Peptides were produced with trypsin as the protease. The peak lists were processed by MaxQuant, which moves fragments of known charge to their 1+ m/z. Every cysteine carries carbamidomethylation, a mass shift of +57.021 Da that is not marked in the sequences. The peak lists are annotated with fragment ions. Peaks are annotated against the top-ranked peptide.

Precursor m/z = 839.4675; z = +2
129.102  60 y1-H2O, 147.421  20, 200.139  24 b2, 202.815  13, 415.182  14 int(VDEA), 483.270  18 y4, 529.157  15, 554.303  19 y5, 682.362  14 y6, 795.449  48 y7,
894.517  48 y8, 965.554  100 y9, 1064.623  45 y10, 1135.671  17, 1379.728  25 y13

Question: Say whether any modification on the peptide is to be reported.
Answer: No reportable modification.

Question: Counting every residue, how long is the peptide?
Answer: 16 residues.

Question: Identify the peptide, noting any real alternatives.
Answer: AKVDEAVAVLQAHQAK - 0.99

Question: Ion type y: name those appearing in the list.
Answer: y4, y5, y6, y7, y8, y9, y10 and y13.

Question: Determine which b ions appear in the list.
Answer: b2.